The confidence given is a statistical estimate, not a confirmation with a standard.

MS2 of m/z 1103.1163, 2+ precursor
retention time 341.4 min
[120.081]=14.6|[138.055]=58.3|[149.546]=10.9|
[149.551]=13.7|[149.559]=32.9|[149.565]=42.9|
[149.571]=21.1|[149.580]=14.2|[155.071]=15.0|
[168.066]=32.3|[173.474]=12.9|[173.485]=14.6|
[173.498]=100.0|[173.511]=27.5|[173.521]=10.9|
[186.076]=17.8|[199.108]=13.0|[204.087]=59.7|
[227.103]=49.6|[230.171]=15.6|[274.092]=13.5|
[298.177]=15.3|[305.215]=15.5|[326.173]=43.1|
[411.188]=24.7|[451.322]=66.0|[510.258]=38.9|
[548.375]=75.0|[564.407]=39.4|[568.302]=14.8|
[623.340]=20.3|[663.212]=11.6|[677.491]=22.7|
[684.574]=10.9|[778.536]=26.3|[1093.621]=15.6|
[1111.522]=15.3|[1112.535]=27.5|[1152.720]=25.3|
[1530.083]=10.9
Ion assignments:
| m/z | ion |
|---|---|
| 305.215 | tag ion |
| 326.173 | internal PEV |
| 411.188 | b4 |
| 451.322 | y1 |
| 510.258 | b5 |
| 564.407 | y2 |
| 568.302 | internal PEVLE |
| 623.340 | b6 |
| 677.491 | y3 |
| 778.536 | y4 |
| 1152.720 | y8 |
Assignment: [Acetyl]-AAPEVLESDVSSSITLLK[TMTpro]
ID confidence: probable
Modifications: acetylation on the N-terminus and a TMTpro tag on K18 | Chemical formula: C91[13C]7H166N20[15N]2O34 | Error: +3.1 ppm | Intensity explained: 30% | Backbone bonds with an ion: 8 of 17 | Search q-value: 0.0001 | Neutral mass: 2204.218 Da

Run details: The biological source of the sample is Mus musculus. Digestion protease: trypsin. MS instrument: Orbitrap Fusion | fragmentation: HCD.